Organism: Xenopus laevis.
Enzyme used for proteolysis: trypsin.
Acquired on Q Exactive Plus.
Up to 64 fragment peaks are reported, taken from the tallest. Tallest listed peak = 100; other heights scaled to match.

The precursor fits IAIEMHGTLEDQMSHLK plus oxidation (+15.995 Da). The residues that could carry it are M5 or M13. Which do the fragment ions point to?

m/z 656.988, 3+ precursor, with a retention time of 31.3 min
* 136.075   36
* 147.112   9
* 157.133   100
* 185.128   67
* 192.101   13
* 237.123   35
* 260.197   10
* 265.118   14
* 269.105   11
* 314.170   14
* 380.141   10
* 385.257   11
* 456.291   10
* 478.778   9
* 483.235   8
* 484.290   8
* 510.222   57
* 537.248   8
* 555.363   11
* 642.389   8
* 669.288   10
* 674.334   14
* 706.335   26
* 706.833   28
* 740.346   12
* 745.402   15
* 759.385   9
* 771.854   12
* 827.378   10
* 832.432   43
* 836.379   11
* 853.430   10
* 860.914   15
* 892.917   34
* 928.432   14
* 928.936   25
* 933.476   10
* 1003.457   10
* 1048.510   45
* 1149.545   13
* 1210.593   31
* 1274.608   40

The position is M13, as in IAIEMHGTLEDQM[Oxidation]SHLK. Localization to M13 is in line with y12²⁺ at 706.335, b11 at 1210.593 and y11 at 1274.608; localization to M5 is not.

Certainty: 0.99
Peaks accounted for:
147.112  y1 +K
260.197  y2 +L
484.290  y4 +SH
759.385  y6 +QM[Oxidation]
1003.457  y8 +ED
1274.608  y11 +GTL
706.335  y12²⁺ +H
771.854  y13²⁺ +M
836.379  y14²⁺ +E
892.917  y15²⁺ +I
928.432  y16²⁺ +A
185.128  b2 +IA
853.430  b8
1210.593  b11 +LED
674.334  y12-CH4SO²⁺
827.378  y14-H2O²⁺
157.133  a2
269.105  internal-MH
314.170  internal-AIE
706.833  y12²⁺ isotope
928.936  y16²⁺ isotope